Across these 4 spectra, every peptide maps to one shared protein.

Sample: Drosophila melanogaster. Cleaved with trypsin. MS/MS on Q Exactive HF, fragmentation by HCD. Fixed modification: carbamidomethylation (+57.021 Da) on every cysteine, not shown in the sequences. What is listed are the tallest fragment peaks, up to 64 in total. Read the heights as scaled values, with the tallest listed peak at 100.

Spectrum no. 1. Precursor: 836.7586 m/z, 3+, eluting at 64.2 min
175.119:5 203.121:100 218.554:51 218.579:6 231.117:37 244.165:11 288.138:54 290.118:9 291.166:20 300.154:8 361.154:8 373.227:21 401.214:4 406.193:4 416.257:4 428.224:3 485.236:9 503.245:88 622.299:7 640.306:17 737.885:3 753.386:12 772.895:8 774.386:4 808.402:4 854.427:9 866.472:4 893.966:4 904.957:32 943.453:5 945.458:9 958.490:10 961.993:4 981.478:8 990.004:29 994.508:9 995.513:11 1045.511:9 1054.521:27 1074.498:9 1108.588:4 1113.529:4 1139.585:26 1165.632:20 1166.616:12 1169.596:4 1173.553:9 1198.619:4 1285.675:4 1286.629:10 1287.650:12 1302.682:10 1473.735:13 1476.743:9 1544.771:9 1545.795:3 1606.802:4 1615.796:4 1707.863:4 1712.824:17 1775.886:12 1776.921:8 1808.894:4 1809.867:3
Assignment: MVGIEGITYAGNHGLEILHPDGSK
Conf.: 99%
Not ruled out: none found
Fragment matches: 203.121 is a_2, 503.245 is y_5, 288.138 is b_3, 231.117 is b_2, 904.957 is y_17^2, 990.004 is y_19^2, 1054.521 is y_20^2, 1139.585 is y_22^2, 291.166 is y_3, 1165.632 is y_11, 640.306 is y_6, 1473.735 is y_14, 753.386 is y_7, 995.513 is y_9, 1302.682 is y_12, 854.427 is y_16^2, 1045.511 is y_20-H2O^2, 485.236 is y_5-H2O, 1544.771 is y_15, 994.508 is b_19-H2O^2, 772.895 is y_15^2, 981.478 is y_19-NH3^2, 300.154 is int GIE, 622.299 is y_6-H2O, 1808.894 is y_17, 866.472 is y_8, 406.193 is y_4, 1108.588 is y_10, 1707.863 is y_16

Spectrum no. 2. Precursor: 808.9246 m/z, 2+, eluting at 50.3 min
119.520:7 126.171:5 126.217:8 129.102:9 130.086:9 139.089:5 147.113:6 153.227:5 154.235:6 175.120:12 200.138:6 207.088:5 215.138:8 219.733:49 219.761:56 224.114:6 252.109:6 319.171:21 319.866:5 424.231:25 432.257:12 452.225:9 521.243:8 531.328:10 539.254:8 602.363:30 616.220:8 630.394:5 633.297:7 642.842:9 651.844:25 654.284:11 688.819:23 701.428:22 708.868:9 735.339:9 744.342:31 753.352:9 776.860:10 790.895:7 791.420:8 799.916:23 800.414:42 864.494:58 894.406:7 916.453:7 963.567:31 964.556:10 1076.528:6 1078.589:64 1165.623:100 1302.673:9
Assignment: LSNHSDVYVAVISGR
Conf.: 99%
Not ruled out: none found
Fragment matches: 1165.623 is y_11, 1078.589 is y_10, 864.494 is y_8, 800.414 is prec-NH3^2, 963.567 is y_9, 602.363 is y_6, 651.844 is y_12^2, 424.231 is y_8-NH3^2, 799.916 is prec-H2O^2, 701.428 is y_7, 319.171 is y_3, 175.120 is y_1, 432.257 is y_4, 654.284 is b_6, 531.328 is y_5, 1302.673 is y_12, 753.352 is b_7, 642.842 is y_12-H2O^2, 735.339 is b_7-H2O, 452.225 is b_4, 708.868 is y_13^2, 539.254 is b_5, 521.243 is b_5-H2O, 224.114 is int NH-CO, 252.109 is int NH

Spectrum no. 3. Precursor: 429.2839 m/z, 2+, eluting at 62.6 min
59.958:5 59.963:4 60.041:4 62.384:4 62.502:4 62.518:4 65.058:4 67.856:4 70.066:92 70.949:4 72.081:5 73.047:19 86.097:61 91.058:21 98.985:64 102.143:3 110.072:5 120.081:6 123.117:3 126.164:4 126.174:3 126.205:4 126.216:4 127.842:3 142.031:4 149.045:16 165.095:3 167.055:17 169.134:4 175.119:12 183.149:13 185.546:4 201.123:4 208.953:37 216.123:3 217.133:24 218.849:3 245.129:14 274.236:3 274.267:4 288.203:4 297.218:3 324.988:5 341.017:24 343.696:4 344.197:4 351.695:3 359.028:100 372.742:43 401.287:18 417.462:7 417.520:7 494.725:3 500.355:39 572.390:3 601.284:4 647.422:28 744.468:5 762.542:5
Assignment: LPFVLIR
Conf.: 99%
Not ruled out: none found
Fragment matches: 70.066 is P immonium, 86.097 is L/I immonium, 372.742 is y_6^2, 500.355 is y_4, 647.422 is y_5, 217.133 is int PF-CO, 401.287 is y_3, 245.129 is int PF, 183.149 is a_2, 175.119 is y_1, 120.081 is F immonium, 72.081 is V immonium, 344.197 is int PFV, 288.203 is y_2

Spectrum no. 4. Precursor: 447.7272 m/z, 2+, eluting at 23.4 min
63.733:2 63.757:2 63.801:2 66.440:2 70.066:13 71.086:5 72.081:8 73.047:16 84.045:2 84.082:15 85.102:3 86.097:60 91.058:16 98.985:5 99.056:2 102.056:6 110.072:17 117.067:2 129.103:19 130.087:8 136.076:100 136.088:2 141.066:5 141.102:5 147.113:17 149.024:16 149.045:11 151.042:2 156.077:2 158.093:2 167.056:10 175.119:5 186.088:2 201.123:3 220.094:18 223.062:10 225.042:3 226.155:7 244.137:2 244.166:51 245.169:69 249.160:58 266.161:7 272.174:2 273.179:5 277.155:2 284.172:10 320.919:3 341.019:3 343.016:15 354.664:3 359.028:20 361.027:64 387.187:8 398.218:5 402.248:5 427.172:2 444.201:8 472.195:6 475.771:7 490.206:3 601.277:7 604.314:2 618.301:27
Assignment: YIGYNHK
Conf.: 90%
Not ruled out: none found
Fragment matches: 136.076 is Y immonium, 86.097 is L/I immonium, 249.160 is a_2, 618.301 is y_5, 129.103 is y_1-H2O, 110.072 is H immonium, 147.113 is y_1, 84.082 is K-NH3 immonium, 284.172 is y_2, 130.087 is y_1-NH3, 266.161 is y_2-H2O, 601.277 is y_5-NH3, 472.195 is int GYNH, 398.218 is y_3, 277.155 is b_2

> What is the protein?
BcDNA.GH08860 (Tps1, Q9Y119).

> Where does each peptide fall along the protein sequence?
LPFVLIR (27-33), YIGYNHK (524-530), LSNHSDVYVAVISGR (564-578), MVGIEGITYAGNHGLEILHPDGSK (586-609).

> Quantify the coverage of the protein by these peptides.
A total of 53 of 809 residues (7%).